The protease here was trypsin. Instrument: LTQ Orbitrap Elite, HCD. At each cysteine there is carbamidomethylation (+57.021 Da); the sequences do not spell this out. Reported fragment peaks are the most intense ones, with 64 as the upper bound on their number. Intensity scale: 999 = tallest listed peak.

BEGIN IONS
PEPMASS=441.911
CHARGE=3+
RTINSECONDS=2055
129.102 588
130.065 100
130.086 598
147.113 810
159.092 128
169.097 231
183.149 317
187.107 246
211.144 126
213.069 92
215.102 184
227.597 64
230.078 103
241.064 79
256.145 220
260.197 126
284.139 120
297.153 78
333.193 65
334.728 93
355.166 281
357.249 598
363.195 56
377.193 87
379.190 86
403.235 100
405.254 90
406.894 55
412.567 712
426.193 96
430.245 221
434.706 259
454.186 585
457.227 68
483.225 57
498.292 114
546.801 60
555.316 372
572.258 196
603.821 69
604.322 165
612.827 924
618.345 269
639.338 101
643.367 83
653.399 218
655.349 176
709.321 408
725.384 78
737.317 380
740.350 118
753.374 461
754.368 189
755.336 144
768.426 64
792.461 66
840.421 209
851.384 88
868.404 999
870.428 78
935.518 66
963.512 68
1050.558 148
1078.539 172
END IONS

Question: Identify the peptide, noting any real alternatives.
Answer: VDNWRPAQPLK
Reliability: 99%
Next best: none found

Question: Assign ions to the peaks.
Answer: {"147.113": "y1", "260.197": "y2", "357.249": "y3", "653.399": "y6", "405.254": "y7++", "498.292": "y8++", "555.316": "y9++", "612.827": "y10++", "215.102": "b2", "129.102": "y1-H2O", "130.086": "y1-NH3", "546.801": "y9-NH3++", "603.821": "y10-H2O++", "187.107": "a2", "297.153": "internal PAQ", "457.227": "internal NWR", "572.258": "internal DNWR", "159.092": "imm(W)"}